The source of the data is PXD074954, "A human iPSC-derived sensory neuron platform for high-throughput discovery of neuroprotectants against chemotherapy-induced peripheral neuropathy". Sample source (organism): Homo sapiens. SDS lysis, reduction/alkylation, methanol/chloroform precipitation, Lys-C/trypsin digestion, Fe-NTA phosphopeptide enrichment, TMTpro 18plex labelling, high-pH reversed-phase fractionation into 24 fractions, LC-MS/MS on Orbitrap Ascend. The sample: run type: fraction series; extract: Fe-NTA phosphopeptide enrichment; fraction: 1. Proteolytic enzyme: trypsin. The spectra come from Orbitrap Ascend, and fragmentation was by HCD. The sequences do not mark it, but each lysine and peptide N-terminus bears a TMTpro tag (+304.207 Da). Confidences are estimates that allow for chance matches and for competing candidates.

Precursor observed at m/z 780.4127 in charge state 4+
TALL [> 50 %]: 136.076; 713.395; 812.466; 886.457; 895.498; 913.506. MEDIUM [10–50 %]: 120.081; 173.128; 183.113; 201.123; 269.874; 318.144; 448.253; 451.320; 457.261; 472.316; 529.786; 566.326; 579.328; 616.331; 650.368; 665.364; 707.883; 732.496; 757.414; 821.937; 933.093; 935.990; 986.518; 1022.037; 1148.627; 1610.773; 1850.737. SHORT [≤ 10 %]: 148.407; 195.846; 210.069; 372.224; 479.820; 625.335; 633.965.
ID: GFGFVTYATVEEVDAAMNARPHK
Estimated probability: 0.99
PTMs: only the fixed ones
Calculated mass: 3117.6203 Da
Precursor mass error: +0.5 ppm
Intensity explained: 73%
Backbone bonds with an ion: 14 of 22
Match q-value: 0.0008
Residues whose order the peaks leave open: G1-G3, M17-H22
Explained peaks:
y1: 451.320
y7++: 579.328
y9++: 650.368
y10++: 707.883
y11++: 757.414
y12++: 821.937
y13++: 886.457
y14++: 935.990
y15++: 986.518
y16++: 1022.037
b3: 566.326
b4: 713.395
b5: 812.466
b6: 913.506
b6-H2O: 895.498
internal VT-CO: 173.128
internal VT-H2O: 183.113
internal VT: 201.123
imm. F: 120.081
imm. Y: 136.076